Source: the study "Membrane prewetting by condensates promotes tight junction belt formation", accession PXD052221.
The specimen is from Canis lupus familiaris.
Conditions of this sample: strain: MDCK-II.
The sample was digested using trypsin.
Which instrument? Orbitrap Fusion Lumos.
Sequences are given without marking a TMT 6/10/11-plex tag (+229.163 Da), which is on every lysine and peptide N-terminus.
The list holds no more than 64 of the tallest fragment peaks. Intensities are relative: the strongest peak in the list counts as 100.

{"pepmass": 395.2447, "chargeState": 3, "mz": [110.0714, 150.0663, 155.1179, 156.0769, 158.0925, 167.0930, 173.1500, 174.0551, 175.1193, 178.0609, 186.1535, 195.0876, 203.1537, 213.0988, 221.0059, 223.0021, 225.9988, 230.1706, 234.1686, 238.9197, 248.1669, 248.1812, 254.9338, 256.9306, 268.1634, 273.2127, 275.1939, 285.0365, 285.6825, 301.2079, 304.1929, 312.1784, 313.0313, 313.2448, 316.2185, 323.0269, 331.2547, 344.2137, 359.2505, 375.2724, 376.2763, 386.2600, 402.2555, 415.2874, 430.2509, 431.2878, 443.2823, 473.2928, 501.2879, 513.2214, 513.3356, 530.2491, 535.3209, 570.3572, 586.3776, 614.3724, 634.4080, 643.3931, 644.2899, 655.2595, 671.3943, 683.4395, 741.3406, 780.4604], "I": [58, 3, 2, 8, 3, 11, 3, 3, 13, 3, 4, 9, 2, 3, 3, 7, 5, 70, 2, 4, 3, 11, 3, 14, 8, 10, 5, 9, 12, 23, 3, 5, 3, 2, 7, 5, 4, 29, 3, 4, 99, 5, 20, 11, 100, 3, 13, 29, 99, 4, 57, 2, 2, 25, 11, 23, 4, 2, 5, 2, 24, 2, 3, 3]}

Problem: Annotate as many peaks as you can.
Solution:
376.28	y1
513.34	y2
570.36	y3
285.68	y3++
683.44	y4
301.21	b1
430.25	b2
501.29	b3
614.37	b4
671.39	b5
359.25	y1-NH3
273.21	a1
402.26	a2
473.29	a3
586.38	a4
167.09	internal GH-CO
195.09	internal GH
110.07	immonium H
230.17	whole tag

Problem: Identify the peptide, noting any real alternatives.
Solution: AEALGHK
Reliability: secure
Alternatives: nothing close

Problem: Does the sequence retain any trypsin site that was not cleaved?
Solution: Count: 0.